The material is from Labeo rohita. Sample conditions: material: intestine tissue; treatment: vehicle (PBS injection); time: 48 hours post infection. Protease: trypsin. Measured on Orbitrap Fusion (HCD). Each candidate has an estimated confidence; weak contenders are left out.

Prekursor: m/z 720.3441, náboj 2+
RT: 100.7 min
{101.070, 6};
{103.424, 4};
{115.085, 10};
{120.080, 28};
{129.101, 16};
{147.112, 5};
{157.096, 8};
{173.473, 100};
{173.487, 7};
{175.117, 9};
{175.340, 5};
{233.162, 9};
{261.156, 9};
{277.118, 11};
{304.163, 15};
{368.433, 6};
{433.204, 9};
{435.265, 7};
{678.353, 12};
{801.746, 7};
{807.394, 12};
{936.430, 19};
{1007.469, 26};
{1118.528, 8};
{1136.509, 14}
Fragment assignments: 175.12 is y_1 +R, 435.27 is y_3 +LF, 678.35 is y_5 +QD, 807.39 is y_6 +E, 936.43 is y_7 +E, 1007.47 is y_8 +A, 1136.51 is y_9 +E, 157.10 is b_1 +[Carbamyl]-L, 304.16 is b_2 +F, 433.20 is b_3 +E, 129.10 is a_1, 233.16 is int. LF-CO, 261.16 is int. LF, 277.12 is int. FE, 101.07 is imm(Q), 120.08 is imm(F)
Match: [Carbamyl]-LFEAEEQDLFR - good
Mods: carbamylation on the N-terminus; Precursor mass error: +0.5 ppm; Matched intensity: 58%; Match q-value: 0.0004; Precursor neutral mass: 1438.674 Da